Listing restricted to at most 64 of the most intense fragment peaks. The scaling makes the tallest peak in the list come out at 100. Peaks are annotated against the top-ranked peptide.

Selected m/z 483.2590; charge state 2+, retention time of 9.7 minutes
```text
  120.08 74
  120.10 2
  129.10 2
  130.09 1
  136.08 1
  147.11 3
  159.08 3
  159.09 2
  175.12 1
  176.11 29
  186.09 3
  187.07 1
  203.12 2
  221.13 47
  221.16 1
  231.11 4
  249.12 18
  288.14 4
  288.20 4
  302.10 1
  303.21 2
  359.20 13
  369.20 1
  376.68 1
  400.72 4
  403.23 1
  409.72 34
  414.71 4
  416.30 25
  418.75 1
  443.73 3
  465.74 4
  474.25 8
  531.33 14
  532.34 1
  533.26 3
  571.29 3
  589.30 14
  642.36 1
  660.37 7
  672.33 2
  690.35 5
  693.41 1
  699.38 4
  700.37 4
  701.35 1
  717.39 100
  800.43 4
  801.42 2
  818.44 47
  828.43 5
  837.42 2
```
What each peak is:
147.11: y1 +K
303.21: y2 +R
416.30: y3 +L
531.33: y4 +D
660.37: y5 +E
717.39: y6 +G
359.20: y6^2
818.44: y7 +T
409.72: y7^2
249.12: b2 +FT
129.10: y1-H2O
130.09: y1-NH3
642.36: y5-H2O
699.38: y6-H2O
700.37: y6-NH3
800.43: y7-H2O
801.42: y7-NH3
400.72: y7-H2O^2
231.11: b2-H2O
288.14: b3-H2O
221.13: a2
474.25: precursor-H2O^2
159.08: int TG
187.07: int GE
302.10: int GED
120.08: F immonium
Hits:
1. FTGEDLRK [99%]
Modified residues: none
Chemical formula: C42H68N12O14
Theoretical neutral mass: 964.4978 Da
Precursor error: +5.8 ppm
Cleavages seen: 7 of 7
Protein: HyaD/HybD family hydrogenase maturation endopeptidase (hybD, A0A4P6HLZ9)
Protein positions: 81-88
Precursor neutral mass: 964.503 Da

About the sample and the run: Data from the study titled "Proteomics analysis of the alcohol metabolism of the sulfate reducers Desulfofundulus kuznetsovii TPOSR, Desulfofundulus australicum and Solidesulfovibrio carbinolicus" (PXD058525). Sample conditions: material: cells; genotype: wild type; treatment: electron donor: ethanol; dose: 20 mM; medium: sulfate basal medium with cobalt and vitamin B12; time: mid-exponential phase. Proteins were subjected to digestion with trypsin. The instrument in this experiment was Orbitrap Exploris 480; ions were fragmented by HCD.